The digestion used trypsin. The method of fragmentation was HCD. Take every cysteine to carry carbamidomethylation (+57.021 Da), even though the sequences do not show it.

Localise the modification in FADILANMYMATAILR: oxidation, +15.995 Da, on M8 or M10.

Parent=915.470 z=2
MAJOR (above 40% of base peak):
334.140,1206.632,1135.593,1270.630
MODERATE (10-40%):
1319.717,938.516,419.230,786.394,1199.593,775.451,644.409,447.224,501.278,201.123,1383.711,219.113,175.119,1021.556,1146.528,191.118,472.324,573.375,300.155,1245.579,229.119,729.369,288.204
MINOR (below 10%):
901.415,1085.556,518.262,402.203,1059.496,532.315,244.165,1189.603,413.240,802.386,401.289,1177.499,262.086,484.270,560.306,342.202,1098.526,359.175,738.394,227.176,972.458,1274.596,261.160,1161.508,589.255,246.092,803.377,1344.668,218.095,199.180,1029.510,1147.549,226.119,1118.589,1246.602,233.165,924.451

M8 is the modified position, so the peptide reads FADILANM(+15.99)YMATAILR. Supporting ion data: y7 at 775.451 and y8 at 938.516. Fit: M8, not M10.

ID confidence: secure
Peak annotations: 175.119: y1 | 288.204: y2 | 401.289: y3 | 472.324: y4 | 573.375: y5 | 644.409: y6 | 775.451: y7 | 938.516: y8 | 1085.556: y9 | 1199.593: y10 | 1270.630: y11 | 1383.711: y12 | 219.113: b2 | 334.140: b3 | 447.224: b4 | 560.306: b5 | 1021.556: y9-CH4SO | 1135.593: y10-CH4SO | 1206.632: y11-CH4SO | 1319.717: y12-CH4SO | 191.118: a2 | 419.230: a4 | 532.315: a5 | 199.180: int(IL-CO) | 201.123: int(DI-CO) | 227.176: int(IL) | 229.119: int(DI) | 262.086: int(NM(+15.99)) | 300.155: int(ADI) | 342.202: int(DIL) | 413.240: int(ADIL)